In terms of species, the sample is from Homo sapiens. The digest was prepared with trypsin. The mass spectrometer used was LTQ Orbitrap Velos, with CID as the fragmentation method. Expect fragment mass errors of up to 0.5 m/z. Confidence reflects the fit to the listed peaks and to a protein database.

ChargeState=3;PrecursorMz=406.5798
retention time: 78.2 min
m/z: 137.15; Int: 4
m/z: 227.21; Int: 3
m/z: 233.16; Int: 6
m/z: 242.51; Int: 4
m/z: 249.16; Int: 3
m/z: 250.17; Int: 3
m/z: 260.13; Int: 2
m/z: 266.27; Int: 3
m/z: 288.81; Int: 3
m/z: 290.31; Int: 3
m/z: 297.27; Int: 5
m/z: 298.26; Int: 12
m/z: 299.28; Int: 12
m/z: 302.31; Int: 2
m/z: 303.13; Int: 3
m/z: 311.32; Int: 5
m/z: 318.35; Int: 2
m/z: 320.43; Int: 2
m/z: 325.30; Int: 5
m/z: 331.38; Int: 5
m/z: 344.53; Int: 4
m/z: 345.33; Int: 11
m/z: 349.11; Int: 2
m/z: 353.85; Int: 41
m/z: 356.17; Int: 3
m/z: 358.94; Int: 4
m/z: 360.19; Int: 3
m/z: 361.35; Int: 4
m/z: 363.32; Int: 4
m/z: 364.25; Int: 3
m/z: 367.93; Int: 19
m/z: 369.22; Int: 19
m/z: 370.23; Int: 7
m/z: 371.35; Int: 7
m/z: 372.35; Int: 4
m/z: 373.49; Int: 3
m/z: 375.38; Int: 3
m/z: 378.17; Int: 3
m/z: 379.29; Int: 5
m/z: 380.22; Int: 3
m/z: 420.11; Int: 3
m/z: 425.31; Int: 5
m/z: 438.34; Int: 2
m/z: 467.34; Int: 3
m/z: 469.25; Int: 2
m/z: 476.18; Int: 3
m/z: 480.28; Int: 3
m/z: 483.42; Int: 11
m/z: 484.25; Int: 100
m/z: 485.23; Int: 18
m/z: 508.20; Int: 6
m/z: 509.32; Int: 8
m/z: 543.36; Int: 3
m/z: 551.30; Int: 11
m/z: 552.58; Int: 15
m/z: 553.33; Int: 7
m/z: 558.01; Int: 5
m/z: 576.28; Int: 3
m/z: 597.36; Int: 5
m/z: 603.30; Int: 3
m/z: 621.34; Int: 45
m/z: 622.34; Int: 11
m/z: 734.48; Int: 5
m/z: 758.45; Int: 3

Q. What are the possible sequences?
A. LK[Label:13C(6)15N(2)]EELIDAIR[Label:13C(6)15N(4)] 99%

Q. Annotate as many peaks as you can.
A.
y4: 484.25
b5: 621.34
b6^2: 367.93
y3: 369.22
y4 iso1: 485.23
y9^2: 552.58
y5^2: 299.28
y2: 298.26
b5 iso1: 622.34
y3 iso1: 370.23
b2-17: 233.16
b3: 379.29
y5: 597.36
b6: 734.48
b2: 250.17

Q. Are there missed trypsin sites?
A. It has none.

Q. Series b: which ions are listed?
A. b2, b3, b5 and b6.

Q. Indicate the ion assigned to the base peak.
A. The m/z 484.25 peak is y4, meaning the last 4 residues (DAIR), charge 1+.

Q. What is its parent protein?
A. Protein enabled homolog (ENAH, Q8N8S7), residues 573 to 582.